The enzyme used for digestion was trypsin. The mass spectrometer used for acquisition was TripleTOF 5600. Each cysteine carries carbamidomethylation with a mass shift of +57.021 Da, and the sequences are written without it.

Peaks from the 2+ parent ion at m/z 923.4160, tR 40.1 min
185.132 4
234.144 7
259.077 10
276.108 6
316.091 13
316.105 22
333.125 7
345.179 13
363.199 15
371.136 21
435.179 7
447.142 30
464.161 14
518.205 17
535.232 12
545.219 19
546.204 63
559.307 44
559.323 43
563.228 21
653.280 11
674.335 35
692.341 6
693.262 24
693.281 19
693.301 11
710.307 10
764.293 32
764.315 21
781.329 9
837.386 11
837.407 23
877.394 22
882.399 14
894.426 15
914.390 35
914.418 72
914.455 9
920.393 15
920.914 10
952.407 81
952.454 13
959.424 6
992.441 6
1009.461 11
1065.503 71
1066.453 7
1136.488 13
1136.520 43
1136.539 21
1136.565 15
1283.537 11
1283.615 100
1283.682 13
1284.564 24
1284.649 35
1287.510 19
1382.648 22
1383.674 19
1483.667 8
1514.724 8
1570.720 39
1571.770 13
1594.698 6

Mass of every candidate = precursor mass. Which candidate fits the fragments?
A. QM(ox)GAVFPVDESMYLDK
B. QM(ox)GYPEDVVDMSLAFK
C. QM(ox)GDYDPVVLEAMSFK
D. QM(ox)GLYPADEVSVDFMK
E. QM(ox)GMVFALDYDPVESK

E, namely QM(ox)GMVFALDYDPVESK. Count of matched b and y ions: 2 for A, 2 for B, 2 for C, 2 for D and 16 for E.

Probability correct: 0.98
Ion assignments: y2 = 234.144 | b2-NH3 = 259.077 | b3-NH3 = 316.091 | b3 = 333.125 | y3-H2O = 345.179 | b4-NH3 = 447.142 | b4 = 464.161 | a5 = 535.232 | b5-H2O = 545.219 | b5-NH3 = 546.204 | y5 = 559.307 | b5 = 563.228 | y6 = 674.335 | b6-NH3 = 693.281 | b6 = 710.307 | b7-NH3 = 764.315 | b7 = 781.329 | y7 = 837.407 | b8-NH3 = 877.394 | b8 = 894.426 | prec-H2O²⁺ = 914.418 | b9-NH3 = 992.441 | b9 = 1009.461 | y9 = 1065.503 | y10 = 1136.539 | y11 = 1283.615 | b13 = 1483.667 | y14 = 1570.720 | b14-H2O = 1594.698